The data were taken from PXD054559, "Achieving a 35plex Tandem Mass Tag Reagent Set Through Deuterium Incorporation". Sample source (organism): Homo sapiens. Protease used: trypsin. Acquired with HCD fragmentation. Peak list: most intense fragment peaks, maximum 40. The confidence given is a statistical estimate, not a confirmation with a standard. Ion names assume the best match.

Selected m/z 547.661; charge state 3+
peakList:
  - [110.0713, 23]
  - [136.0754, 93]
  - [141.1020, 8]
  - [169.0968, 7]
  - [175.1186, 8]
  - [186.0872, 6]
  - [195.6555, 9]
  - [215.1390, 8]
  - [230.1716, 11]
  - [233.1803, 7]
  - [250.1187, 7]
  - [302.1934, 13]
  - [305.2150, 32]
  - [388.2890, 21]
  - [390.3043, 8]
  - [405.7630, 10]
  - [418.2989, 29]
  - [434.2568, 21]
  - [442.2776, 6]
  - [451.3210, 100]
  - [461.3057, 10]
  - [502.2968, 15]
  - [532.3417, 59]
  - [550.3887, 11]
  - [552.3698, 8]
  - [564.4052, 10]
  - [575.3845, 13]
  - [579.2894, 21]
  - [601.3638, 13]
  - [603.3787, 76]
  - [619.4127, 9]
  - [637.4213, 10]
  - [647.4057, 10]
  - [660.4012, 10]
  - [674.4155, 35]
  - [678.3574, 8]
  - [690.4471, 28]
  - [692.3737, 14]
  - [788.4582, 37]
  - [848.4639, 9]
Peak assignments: 136.0754 imm(Y), 141.1020 int. S[-18.0106]V-CO, 169.0968 int. S[-18.0106]V, 186.0872 int. NA, 305.2150 cleaved tag, 390.3043 a1, 418.2989 b1, 451.3210 y1, 532.3417 b2, 550.3887 y2, 575.3845 a3, 603.3787 b3, 619.4127 y3, 674.4155 b4, 690.4471 y4, 788.4582 b5
Best hit: [+304.2071]-INAANYAS[-18.0106]VK[+304.2071] (likely, 80%)
Precursor neutral mass: 1639.961 Da